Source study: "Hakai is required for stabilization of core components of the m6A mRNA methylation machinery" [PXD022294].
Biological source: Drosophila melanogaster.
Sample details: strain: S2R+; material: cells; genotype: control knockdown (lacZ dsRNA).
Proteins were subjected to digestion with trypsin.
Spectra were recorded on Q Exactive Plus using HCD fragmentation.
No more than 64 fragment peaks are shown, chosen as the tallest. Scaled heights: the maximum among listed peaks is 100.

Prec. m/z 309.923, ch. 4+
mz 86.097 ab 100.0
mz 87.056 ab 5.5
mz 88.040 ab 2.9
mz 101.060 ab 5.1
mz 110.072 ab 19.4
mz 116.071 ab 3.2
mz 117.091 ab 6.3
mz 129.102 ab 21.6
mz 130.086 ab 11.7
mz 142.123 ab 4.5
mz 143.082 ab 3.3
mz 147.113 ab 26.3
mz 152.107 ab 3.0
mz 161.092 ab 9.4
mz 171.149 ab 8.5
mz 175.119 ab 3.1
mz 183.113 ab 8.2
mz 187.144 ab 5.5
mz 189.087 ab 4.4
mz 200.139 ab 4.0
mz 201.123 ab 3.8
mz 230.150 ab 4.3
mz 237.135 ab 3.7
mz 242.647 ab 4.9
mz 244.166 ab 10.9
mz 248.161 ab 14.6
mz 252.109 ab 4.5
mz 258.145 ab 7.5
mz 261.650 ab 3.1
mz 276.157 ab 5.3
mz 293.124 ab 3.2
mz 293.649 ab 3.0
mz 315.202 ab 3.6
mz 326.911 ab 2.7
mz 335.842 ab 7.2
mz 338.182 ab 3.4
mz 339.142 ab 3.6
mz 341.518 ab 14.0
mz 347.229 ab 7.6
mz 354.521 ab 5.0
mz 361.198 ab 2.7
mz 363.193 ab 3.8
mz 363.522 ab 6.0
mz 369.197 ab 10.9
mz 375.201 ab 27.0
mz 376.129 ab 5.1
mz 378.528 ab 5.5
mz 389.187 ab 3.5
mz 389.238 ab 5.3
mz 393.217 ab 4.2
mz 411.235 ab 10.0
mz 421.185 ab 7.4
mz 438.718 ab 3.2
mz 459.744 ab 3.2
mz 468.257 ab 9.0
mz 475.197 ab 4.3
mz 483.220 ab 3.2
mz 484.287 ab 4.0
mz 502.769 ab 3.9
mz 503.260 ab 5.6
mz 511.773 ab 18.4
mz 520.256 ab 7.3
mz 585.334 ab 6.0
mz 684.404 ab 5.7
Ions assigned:
y_1 +K 147.11
y_2 +T 248.16
y_3 +V 347.23
y_4 +H 484.29
y_4++ 242.65
y_5 +T 585.33
y_6 +V 684.40
y_7++ +H 411.24
y_8++ +N 468.26
y_9++ +S 511.77
y_9+++ 341.52
y_10+++ +T 375.20
y_1-H2O 129.10
y_1-NH3 130.09
y_2-H2O 230.15
y_2-NH3++ 116.07
y_8-NH3++ 459.74
y_9-H2O++ 502.77
y_9-NH3++ 503.26
a_2 187.14
internal TS-CO 161.09
internal VT-H2O 183.11
internal TS 189.09
internal VT 201.12
internal HV 237.14
internal NH 252.11
internal HVT 338.18
internal SNH 339.14
immonium L/I 86.10
immonium N 87.06
immonium H 110.07
First choice: LTSNHVTHVTK - 0.99
Mods: none | Formula: C53H89N17O17 | Backbone bonds with an ion: 10 of 10 | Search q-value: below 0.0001 | Precursor neutral mass: 1235.663 Da | Stretches of unproven order: none